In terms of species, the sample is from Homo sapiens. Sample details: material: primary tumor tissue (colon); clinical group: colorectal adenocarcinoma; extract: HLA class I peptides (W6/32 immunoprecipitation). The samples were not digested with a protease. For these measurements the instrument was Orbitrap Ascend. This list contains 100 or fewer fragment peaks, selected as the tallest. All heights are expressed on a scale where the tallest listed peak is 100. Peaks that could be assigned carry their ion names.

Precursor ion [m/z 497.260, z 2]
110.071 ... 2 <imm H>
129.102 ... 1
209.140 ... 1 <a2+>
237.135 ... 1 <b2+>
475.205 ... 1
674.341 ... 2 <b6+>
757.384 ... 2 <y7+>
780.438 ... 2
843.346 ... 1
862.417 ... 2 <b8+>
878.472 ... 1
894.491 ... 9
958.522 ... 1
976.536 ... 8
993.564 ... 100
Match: HVDHGKSTL [90%]
Modified residues: none; Formula: C42H68N14O14; Matched intensity: 7%; Bonds covered: 3 of 8; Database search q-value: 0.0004; Observed mass: 992.505 Da; Residues the ladder does not order: H1-V2, D3-K6, S7-T8